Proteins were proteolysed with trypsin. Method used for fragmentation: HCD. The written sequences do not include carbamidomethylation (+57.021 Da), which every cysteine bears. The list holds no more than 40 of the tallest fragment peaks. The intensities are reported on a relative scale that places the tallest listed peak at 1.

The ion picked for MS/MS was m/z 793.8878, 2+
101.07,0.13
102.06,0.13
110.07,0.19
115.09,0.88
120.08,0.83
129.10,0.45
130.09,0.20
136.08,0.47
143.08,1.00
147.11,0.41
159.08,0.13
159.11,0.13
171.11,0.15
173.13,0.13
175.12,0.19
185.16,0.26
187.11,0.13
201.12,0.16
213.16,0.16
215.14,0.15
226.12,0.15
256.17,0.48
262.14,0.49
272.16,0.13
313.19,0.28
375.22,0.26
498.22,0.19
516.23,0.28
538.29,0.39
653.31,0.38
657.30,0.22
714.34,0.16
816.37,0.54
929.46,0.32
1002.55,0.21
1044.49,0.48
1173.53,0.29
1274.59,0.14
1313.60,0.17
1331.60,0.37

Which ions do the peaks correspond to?
m/z 147.11: y1
m/z 262.14: y2
m/z 375.22: y3
m/z 538.29: y4
m/z 653.31: y5
m/z 816.37: y6
m/z 929.46: y7
m/z 1044.49: y8
m/z 1173.53: y9
m/z 1274.59: y10
m/z 1331.60: y11
m/z 143.08: b1
m/z 256.17: b2
m/z 313.19: b3
m/z 129.10: y1-H2O
m/z 130.09: y1-NH3
m/z 1313.60: y11-H2O
m/z 657.30: y11-H2O(2+)
m/z 115.09: a1
m/z 159.08: internal GT
m/z 171.11: internal LG
m/z 272.16: internal LGT
m/z 102.06: E immonium
m/z 136.08: Y immonium

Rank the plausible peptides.
[Carbamyl]-VLGTEDLYDYIDK
ID confidence: 99%